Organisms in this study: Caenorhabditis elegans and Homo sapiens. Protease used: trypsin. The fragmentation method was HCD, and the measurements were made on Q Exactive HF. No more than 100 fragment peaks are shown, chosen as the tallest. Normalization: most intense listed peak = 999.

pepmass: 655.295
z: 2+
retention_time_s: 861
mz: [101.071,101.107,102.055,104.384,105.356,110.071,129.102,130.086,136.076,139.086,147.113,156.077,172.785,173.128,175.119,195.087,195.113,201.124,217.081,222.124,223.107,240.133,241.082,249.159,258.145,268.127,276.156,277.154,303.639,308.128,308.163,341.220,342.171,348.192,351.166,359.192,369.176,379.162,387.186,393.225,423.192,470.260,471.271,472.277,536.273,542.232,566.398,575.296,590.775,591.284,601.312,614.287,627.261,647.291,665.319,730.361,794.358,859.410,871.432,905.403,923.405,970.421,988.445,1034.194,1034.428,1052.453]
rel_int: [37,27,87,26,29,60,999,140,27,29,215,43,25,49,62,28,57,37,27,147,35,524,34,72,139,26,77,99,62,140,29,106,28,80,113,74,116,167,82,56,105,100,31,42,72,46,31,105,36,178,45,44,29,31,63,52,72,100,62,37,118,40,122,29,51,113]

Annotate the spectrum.
imm K 101.107 | a1 102.055 | y1-18 129.102 | y1-17 130.086 | y1 147.113 | b2-18 240.133 | b2 258.145 | y2 276.156 | a3 359.192 | b3-18 369.176 | b3 387.186 | y3 423.192 | y4-64 472.277 | y4 536.273 | y9^2+ 590.775 | b5-18 627.261 | y5 665.319 | y6-64 730.361 | y6 794.358 | y7-64 859.410 | y7-18 905.403 | y7 923.405 | y8-64 988.445 | b8 1034.428 | y8 1052.453

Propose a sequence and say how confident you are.
EKEEEELM[+15.9949]EK (prob. 99%)

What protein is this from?
Protein Red (IK, Q13123, Homo sapiens), residues 182 to 191.